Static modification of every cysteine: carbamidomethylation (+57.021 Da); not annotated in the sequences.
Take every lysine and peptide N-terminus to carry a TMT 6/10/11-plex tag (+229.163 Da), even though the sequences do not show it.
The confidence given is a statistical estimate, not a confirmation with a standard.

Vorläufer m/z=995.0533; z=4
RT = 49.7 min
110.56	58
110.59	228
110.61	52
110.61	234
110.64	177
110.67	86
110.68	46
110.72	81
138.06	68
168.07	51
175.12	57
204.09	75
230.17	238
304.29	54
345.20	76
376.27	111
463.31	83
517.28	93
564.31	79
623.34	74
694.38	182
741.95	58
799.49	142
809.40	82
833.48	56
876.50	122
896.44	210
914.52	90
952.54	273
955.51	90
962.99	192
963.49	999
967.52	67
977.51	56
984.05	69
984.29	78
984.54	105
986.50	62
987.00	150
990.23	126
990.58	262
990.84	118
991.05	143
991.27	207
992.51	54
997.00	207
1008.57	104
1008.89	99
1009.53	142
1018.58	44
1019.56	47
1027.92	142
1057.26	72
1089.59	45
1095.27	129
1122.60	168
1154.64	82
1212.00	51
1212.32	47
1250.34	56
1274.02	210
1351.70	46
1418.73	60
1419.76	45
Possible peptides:
- DTAPVLEGLKGEEITKEEIDILSDACSK (prob. 99%)
Modified residues: only the fixed ones
Bond coverage: 14 of 27
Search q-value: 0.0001
Taxon: Rattus norvegicus
Assignments:
- b20^3, 952.54
- intact tag, 230.17
- y6, 896.44
- y4, 694.38
- y8, 1122.60
- b22^3, 1027.92
- y7, 1009.53
- b24^3, 1095.27
- b21^3, 990.23
- b18^3, 876.50
- y1, 376.27
- b3, 517.28
- b7, 955.51
- y2, 463.31
- y5, 809.40
- b1, 345.20
- y3, 623.34
- b10^2, 741.95
- b17^3, 833.48
- b20-NH3^2, 1419.76

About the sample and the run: Source organism: Rattus norvegicus. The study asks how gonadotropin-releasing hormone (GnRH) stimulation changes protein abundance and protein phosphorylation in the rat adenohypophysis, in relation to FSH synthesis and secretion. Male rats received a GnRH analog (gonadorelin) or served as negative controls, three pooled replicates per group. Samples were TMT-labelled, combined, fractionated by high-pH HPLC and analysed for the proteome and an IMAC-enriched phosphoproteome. Sample details: material: adenohypophysis; multiplexed conditions: negative control and GnRH (gonadorelin) treated. Proteolysis was carried out with trypsin. For these measurements the instrument was Q Exactive HF and fragmentation was done by HCD.